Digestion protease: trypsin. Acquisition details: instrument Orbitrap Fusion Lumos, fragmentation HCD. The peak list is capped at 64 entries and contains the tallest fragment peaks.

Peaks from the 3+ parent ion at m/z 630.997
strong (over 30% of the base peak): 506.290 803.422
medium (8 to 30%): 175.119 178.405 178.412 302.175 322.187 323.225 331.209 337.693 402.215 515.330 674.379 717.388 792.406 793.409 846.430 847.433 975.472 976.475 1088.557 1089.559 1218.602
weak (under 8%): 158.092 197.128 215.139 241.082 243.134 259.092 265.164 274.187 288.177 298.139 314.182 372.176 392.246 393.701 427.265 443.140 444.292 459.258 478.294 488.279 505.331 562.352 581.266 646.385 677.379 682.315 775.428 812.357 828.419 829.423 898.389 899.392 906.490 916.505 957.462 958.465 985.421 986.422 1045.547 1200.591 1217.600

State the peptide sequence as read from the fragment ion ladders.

At charge 3+, a precursor m/z of 630.997 gives a neutral mass of 1889.969 Da.

In the y series, reading runs from the C-terminus and begins at water plus a proton (19.018):
y1 175.119: +156.101 = R
y2 274.187: +99.068 = V
y3 331.209: +57.022 = G
y4 444.292: +113.083 = L/I
y5 515.330: +71.038 = A
y7 717.388: +202.058 = maybe A + M, or D + S; order not shown
y8 846.430: +129.042 = E
y9 975.472: +129.042 = E
y10 1088.557: +113.085 = L/I
y11 1217.600: +129.043 = E
MH+ minus the last y ion: 673.38 = unidentified residues

The b series goes from the N-terminus, and its starting value is a proton (1.007):
b1 392.246: +391.239 = S with the terminal +304.21
b2 506.290: +114.044 = N
b4 674.379: +168.089 = maybe A + P; order not shown
b5 803.422: +129.043 = E
b6 916.505: +113.083 = L/I
b7 1045.547: +129.042 = E

These singly charged ions give only part of the sequence: (tmtpro)-SN{168.089}ELEE{202.058}ALGVR. Any L could be I.

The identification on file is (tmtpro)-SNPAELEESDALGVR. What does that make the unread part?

168.089 Da is PA, whose residues add up to 168.090.
202.058 Da is SD, whose residues add up to 202.059.
The whole peptide comes to 1889.966 Da, against 1889.969 measured.

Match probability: 99%
Matched peaks: 158.092 (y_1-NH3), 175.119 (y_1), 215.139 (internal-EL-CO), 241.082 (internal-EE-H2O), 243.134 (internal-EL), 259.092 (internal-EE), 274.187 (y_2), 298.139 (internal-PAE), 314.182 (y_3-NH3), 331.209 (y_3), 372.176 (internal-ELE), 392.246 (b_1), 427.265 (y_4-NH3), 444.292 (y_4), 478.294 (a_2), 488.279 (b_2-H2O), 506.290 (b_2), 515.330 (y_5), 646.385 (a_4), 674.379 (b_4), 717.388 (y_7), 775.428 (a_5), 803.422 (b_5), 828.419 (y_8-H2O), 846.430 (y_8), 916.505 (b_6), 957.462 (y_9-H2O), 975.472 (y_9), 1045.547 (b_7), 1088.557 (y_10), 1217.600 (y_11)